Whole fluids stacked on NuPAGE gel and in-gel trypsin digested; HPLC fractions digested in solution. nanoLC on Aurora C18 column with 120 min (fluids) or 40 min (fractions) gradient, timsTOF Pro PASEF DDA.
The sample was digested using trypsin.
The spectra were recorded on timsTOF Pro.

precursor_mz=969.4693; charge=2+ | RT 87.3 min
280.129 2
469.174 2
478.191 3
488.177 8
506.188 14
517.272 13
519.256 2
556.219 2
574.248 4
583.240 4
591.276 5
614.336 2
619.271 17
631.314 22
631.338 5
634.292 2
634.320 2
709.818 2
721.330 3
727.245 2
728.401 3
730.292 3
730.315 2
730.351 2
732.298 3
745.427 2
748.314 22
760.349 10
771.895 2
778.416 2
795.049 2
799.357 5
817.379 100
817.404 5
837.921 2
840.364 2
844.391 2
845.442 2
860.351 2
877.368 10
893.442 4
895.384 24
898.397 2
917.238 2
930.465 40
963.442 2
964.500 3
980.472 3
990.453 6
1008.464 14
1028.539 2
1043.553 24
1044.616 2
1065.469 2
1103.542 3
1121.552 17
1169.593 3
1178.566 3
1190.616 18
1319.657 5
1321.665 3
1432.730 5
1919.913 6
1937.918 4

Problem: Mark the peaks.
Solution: 517.27 is y5 | 631.31 is y6 +N | 760.35 is y7 +E | 817.38 is y8 +G | 930.47 is y9 +I | 1043.55 is y10 +L | 1190.62 is y11 +F | 1319.66 is y12 +E | 1432.73 is y13 +L | 506.19 is b4 | 619.27 is b5 +L | 748.31 is b6 +E | 895.38 is b7 +F | 1008.46 is b8 +L | 1121.55 is b9 +I | 1178.57 is b10 +G | 799.36 is y8-18 | 771.90 is y14-18(2+) | 845.44 is y15-18(2+) | 488.18 is b4-18 | 877.37 is b7-18 | 990.45 is b8-18 | 1103.54 is b9-18 | 478.19 is a4 | 591.28 is a5 | 980.47 is a8 | 1937.92 is p

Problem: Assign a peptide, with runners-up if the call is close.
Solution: DDFQLEFLIGENPSASR
Probability correct: 0.99

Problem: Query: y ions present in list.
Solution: y5, y6, y7, y8, y9, y10, y11, y12 and y13.

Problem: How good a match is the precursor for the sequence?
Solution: Theory gives m/z 969.4656; the error is then +3.8 ppm.

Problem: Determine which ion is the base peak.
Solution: m/z 817.379 is y8: the last 8 residues (GENPSASR), charge 1+.